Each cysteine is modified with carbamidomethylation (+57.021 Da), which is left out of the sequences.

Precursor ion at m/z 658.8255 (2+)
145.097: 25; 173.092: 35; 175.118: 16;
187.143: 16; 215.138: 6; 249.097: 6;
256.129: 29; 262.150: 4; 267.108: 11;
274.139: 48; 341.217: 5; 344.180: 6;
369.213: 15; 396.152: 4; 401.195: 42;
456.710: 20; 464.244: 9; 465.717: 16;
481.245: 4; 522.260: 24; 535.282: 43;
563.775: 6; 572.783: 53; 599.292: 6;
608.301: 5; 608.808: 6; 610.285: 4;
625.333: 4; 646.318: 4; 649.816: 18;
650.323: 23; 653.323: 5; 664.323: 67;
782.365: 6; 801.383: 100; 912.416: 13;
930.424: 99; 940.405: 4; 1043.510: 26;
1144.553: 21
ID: TATIEHEATTSR
Confidence: likely
Other possibilities: TATLEHEATTSR [long shot]
Leucine and isoleucine cannot be told apart here.
Annotated peaks (top candidate): 175.118 -> y1+ +R, 262.150 -> y2+ +S, 464.244 -> y4+ +TT, 535.282 -> y5+ +A, 664.323 -> y6+ +E, 801.383 -> y7+ +H, 401.195 -> y7++, 930.424 -> y8+ +E, 465.717 -> y8++, 1043.510 -> y9+ +I, 522.260 -> y9++, 1144.553 -> y10+ +T, 572.783 -> y10++, 608.301 -> y11++ +A, 173.092 -> b2+ +TA, 274.139 -> b3+ +T, 653.323 -> b6+ +IEH, 782.365 -> b7+ +E, 646.318 -> y6-H2O+, 912.416 -> y8-H2O+, 456.710 -> y8-H2O++, 563.775 -> y10-H2O++, 599.292 -> y11-H2O++, 256.129 -> b3-H2O+, 369.213 -> b4-H2O+, 145.097 -> a2+, 625.333 -> a6+, 649.816 -> precursor-H2O++, 187.143 -> internal-TI-CO, 215.138 -> internal-TI, 249.097 -> internal-EH-H2O, 267.108 -> internal-EH, 344.180 -> internal-TIE, 396.152 -> internal-EHE, 608.808 -> y11++ iso1, 650.323 -> precursor-H2O++ iso1

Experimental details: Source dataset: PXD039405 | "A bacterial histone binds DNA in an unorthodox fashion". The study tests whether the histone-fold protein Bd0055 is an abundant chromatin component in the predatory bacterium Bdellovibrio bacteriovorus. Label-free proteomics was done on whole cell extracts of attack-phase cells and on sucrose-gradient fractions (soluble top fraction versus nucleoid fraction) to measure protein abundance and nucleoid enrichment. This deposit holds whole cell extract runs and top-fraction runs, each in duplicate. Sample details: organism: Bdellovibrio bacteriovorus; material: cells; extract: whole cell extract; method: Q Exactive, HCD, 120 min gradient. Enzyme used for proteolysis: trypsin. Fragmentation: HCD.